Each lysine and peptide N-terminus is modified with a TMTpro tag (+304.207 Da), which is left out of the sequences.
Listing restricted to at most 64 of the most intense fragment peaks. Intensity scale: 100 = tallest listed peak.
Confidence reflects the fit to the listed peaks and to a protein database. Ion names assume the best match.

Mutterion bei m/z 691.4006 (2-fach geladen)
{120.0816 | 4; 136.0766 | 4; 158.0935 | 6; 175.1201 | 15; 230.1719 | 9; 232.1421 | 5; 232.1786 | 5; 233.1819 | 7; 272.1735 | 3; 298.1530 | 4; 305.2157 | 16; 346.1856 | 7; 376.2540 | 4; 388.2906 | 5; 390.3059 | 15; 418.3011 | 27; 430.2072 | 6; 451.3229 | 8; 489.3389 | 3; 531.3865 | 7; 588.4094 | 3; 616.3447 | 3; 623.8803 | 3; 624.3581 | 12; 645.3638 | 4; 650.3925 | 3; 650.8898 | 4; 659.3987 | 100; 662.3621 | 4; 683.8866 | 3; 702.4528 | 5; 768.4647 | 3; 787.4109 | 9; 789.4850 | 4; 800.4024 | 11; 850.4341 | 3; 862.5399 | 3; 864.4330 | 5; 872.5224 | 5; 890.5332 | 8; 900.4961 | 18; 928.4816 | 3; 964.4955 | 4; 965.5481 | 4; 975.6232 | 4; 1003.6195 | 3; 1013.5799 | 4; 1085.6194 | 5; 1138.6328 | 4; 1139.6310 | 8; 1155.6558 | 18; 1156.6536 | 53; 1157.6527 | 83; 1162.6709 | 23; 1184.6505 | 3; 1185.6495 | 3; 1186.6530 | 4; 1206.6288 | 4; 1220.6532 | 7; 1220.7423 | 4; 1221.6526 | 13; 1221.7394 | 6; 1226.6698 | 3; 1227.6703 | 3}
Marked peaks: 175.1201 y1+, 232.1421 y2+, 964.4955 y9+, 418.3011 b1+, 531.3865 b2+, 588.4094 b3+, 702.4528 b4+, 789.4850 b5+, 890.5332 b6+, 1003.6195 b7+, 158.0935 y1-NH3+, 616.3447 y6-CH4SO+, 787.4109 y8-CH4SO+, 900.4961 y9-CH4SO+, 872.5224 b6-H2O+, 390.3059 a1+, 862.5399 a6+, 975.6232 a7+, 659.3987 prec-CH4SO++, 305.2157 tag ion
Sequence: ILGNSTLM[Oxidation]GR
P(correct): 0.99
Runners-up: none
Modifications: oxidation on M8
Calculated mass: 1380.7720 Da
Intensity explained: 41%
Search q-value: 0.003
Neutral mass: 1380.787 Da

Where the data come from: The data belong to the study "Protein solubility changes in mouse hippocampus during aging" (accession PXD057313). Derived from Mus musculus. Conditions of this sample: run type: fraction series; material: hippocampus; fraction: 14. The digest was prepared with trypsin. Acquisition details: instrument Orbitrap Exploris 480, fragmentation HCD.